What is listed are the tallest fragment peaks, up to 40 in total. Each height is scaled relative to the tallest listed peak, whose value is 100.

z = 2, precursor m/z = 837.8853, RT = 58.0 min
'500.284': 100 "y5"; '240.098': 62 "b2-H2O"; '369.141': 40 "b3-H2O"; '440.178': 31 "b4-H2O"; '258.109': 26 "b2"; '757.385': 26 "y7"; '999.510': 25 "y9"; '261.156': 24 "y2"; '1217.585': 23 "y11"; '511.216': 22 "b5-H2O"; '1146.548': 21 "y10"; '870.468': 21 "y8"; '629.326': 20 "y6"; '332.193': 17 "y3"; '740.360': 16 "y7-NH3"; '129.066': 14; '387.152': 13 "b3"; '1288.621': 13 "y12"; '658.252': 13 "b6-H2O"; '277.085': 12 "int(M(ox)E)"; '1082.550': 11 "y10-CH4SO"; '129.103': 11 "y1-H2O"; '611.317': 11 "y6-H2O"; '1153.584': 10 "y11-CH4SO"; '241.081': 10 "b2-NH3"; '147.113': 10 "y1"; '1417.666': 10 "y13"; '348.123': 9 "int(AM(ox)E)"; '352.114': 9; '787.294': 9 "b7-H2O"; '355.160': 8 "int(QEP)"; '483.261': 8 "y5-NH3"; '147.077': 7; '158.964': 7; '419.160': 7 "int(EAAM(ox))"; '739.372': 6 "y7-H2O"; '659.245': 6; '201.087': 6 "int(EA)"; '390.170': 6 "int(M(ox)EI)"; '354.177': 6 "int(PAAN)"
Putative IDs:
  EQEAAM(ox)EIQEPAANK (firm, 99%)
Mods: oxidation on M6
Theoretical neutral mass: 1673.7567 Da
Mass error: -0.4 ppm
Explained intensity: 94%
Bonds covered: 12 of 14
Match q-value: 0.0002
Source protein: PHD finger protein 3 (PHF3, Q92576)
Taxon: Homo sapiens
Precursor neutral mass: 1673.756 Da
Order not fixed by the main ion series: E1-Q2, P11-A12

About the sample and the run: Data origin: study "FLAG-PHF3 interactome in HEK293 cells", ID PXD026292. The sample originates from Homo sapiens. Recorded for this sample: strain: HEK293T; material: cells (anti-FLAG immunoprecipitate); time: 48 h after transfection. Proteolysis: trypsin. Which instrument and fragmentation? Q Exactive and HCD.